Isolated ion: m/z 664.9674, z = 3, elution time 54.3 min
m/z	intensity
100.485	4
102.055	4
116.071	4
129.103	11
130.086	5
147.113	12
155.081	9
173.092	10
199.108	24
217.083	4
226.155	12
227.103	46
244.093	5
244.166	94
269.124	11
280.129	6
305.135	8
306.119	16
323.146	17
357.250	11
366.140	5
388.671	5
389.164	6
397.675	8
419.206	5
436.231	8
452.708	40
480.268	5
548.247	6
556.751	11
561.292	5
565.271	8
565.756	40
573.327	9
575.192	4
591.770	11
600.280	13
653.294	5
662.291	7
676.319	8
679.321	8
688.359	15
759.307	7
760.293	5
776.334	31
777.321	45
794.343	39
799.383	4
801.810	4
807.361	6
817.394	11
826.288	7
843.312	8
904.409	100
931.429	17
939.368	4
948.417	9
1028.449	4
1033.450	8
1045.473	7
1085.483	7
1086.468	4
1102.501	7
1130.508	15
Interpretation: QH(cam)LENDPGNNEDTDIPK - likely, 65%; (cam)-QHLENDPGNNEDTDIPK - long shot, 20%
Too few site-determining ions to place the modification firmly.
Peak labels, taking the likeliest candidate: 147.113 = y1; 244.166 = y2; 357.250 = y3; 573.327 = y5; 817.394 = y7; 931.429 = y8; 1045.473 = y9; 1102.501 = y10; 600.280 = y11++; 323.146 = b2; 436.231 = b3; 565.271 = b4; 679.321 = b5; 794.343 = b6; 397.675 = b6++; 948.417 = b8; 129.103 = y1-H2O; 130.086 = y1-NH3; 226.155 = y2-H2O; 799.383 = y7-H2O; 1028.449 = y9-NH3; 1085.483 = y10-NH3; 591.770 = y11-NH3++; 305.135 = b2-H2O; 306.119 = b2-NH3; 419.206 = b3-NH3; 548.247 = b4-NH3; 662.291 = b5-NH3; 776.334 = b6-H2O; 777.321 = b6-NH3; 388.671 = b6-H2O++; 389.164 = b6-NH3++; 155.081 = int. PG; 217.083 = int. DT; 244.093 = int. EN; 269.124 = int. PGN; 102.055 = immonium E

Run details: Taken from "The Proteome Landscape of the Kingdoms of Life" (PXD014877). Sample details: organism: Gallus gallus; fraction: high-pH fraction 7. The proteins underwent trypsin digestion. Spectra were recorded on Q Exactive using HCD fragmentation.